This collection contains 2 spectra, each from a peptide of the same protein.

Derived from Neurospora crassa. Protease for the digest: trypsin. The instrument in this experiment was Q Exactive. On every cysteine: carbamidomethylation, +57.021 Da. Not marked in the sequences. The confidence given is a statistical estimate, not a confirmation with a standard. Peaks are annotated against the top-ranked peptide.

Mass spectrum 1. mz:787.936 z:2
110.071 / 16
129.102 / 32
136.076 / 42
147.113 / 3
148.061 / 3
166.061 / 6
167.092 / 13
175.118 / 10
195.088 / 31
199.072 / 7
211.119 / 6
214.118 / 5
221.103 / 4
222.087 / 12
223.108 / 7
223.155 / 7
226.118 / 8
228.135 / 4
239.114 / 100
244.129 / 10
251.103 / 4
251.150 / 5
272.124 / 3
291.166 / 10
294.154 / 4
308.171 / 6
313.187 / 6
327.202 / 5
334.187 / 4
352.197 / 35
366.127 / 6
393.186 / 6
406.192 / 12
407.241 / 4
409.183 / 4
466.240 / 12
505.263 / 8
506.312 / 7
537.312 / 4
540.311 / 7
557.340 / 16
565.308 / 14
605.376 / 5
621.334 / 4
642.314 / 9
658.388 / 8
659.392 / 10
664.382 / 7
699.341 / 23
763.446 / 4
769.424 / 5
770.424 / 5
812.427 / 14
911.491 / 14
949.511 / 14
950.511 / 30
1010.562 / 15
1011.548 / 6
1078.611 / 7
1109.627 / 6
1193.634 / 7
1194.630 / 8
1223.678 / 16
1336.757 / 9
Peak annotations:
- y1, 147.113
- y3, 291.166
- y4, 406.192
- y5, 505.263
- y6, 642.314
- y7, 699.341
- y8, 812.427
- y9, 911.491
- y10, 1010.562
- y11, 1109.627
- y12, 1223.678
- y13, 1336.757
- b2, 239.114
- b3, 352.197
- b4, 466.240
- b5, 565.308
- b6, 664.382
- b7, 763.446
- y1-H2O, 129.102
- b2-H2O, 221.103
- b3-H2O, 334.187
- a2, 211.119
- a5, 537.312
- int. GH-CO, 167.092
- int. GH, 195.088
- int. NV, 214.118
- int. HI-CO, 223.155
- int. IN, 228.135
- int. HI, 251.150
- int. GHV, 294.154
- int. IGH, 308.171
- int. NVV, 313.187
- int. INV, 327.202
- int. VIGH, 407.241
- int. GHVD, 409.183
- H immonium, 110.071
What it could be:
* THINVVVIGHVDSGK (99%)

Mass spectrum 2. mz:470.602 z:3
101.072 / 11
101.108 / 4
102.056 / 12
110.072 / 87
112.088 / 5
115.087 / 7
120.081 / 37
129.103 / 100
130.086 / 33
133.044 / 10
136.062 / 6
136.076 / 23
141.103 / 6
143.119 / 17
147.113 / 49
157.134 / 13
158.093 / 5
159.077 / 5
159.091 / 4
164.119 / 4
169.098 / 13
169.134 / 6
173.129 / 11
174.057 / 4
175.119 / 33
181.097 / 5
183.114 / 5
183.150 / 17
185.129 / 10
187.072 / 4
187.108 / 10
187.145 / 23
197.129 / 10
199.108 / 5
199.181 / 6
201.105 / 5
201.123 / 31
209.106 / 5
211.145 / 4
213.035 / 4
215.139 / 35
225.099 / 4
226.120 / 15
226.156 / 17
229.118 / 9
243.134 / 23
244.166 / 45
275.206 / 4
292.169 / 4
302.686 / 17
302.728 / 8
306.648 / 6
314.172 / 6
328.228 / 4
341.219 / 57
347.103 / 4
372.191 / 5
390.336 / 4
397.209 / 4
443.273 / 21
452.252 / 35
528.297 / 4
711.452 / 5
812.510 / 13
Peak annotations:
- y1, 147.113
- y2, 244.166
- y3, 341.219
- b2, 215.139
- y1-H2O, 129.103
- y1-NH3, 130.086
- y2-H2O, 226.156
- y4-H2O, 452.252
- b2-H2O, 197.129
- a2, 187.145
- int. LEA, 314.172
- K immonium, 101.108
- E immonium, 102.056
What it could be:
* TLLEAIDAIEPPK (99%)

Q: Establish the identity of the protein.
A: Elongation factor 1-alpha (tef-1, Q01372).

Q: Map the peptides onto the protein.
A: THINVVVIGHVDSGK (7-21), TLLEAIDAIEPPK (226-238).

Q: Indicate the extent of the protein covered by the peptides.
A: covered=28; length=460 residues; coverage=6%